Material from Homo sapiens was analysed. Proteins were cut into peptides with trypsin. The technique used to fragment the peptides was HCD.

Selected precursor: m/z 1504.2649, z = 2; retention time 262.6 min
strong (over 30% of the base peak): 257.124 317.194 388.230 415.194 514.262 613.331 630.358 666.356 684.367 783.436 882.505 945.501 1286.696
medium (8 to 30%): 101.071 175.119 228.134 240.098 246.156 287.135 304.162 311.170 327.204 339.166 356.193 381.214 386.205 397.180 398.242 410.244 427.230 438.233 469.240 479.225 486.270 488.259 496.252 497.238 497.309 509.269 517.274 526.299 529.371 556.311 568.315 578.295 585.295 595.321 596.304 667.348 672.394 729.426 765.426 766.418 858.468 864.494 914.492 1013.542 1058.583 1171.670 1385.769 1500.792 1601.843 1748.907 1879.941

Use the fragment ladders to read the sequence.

The precursor is at m/z 1504.2649, its charge is 2+, and its neutral mass is 3006.515 Da.

y ladder, starting at 19.018 for water plus a proton, read from the C-terminus:
y1 175.119: +156.101 = R
y2 246.156: +71.037 = A
y3 317.194: +71.038 = A
y4 388.230: +71.036 = A
y5 517.274: +129.044 = E
y6 630.358: +113.084 = L/I
y7 729.426: +99.068 = V
y8 858.468: +129.042 = E
y9 945.501: +87.033 = S
y10 1058.583: +113.082 = L/I
y11 1171.670: +113.087 = L/I
y12 1286.696: +115.026 = D
y13 1385.769: +99.073 = V
y14 1500.792: +115.023 = D
y15 1601.843: +101.051 = T
y16 1748.907: +147.064 = F
y17 1879.941: +131.034 = M
Last y -> MH+ (whole peptide): 1127.58 = a gap (residues unknown)

b ladder from the N-terminus, baseline proton = 1.007:
b? 287.135: +286.128 = a gap (residues unknown)
b? 415.194: +128.059 = Q
b? 514.262: +99.068 = V
b? 613.331: +99.069 = V
b? 684.367: +71.036 = A
b? 783.436: +99.069 = V
b? 882.505: +99.069 = V
b? 1013.542: +131.037 = M

b 1013.542 plus y 1879.941 differs from the neutral mass plus two protons by 115.05 = D

Partial sequence: <gap 286.128>QVVAVVMDMFTDVDLLSEVLEAAAR. Any L could be I.

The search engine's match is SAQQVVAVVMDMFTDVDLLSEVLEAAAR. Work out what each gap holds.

286.128 = SAQ (calculated 286.128)
Whole peptide: calculated 3006.504 Da, measured 3006.515.

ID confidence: secure, 99%
Explained peaks: {"y(1)": 175.12, "y(2)": 246.16, "y(3)": 317.19, "y(4)": 388.23, "y(5)": 517.27, "y(6)": 630.36, "y(7)": 729.43, "y(8)": 858.47, "y(9)": 945.50, "y(10)": 1058.58, "y(11)": 1171.67, "y(12)": 1286.70, "y(13)": 1385.77, "y(14)": 1500.79, "y(15)": 1601.84, "y(16)": 1748.91, "y(17)": 1879.94, "b(3)": 287.14, "b(4)": 415.19, "b(5)": 514.26, "b(6)": 613.33, "b(7)": 684.37, "b(8)": 783.44, "b(9)": 882.51, "b(10)": 1013.54, "b(4)-H2O": 397.18, "b(5)-H2O": 496.25, "b(5)-NH3": 497.24, "b(6)-H2O": 595.32, "b(6)-NH3": 596.30, "b(7)-H2O": 666.36, "b(7)-NH3": 667.35, "b(8)-H2O": 765.43, "b(9)-H2O": 864.49, "a(5)": 486.27, "internal QV": 228.13, "internal QQ": 257.12, "internal QVV": 327.20, "internal QQV": 356.19, "internal QVVA": 398.24, "internal AQQV": 427.23, "immonium Q": 101.07}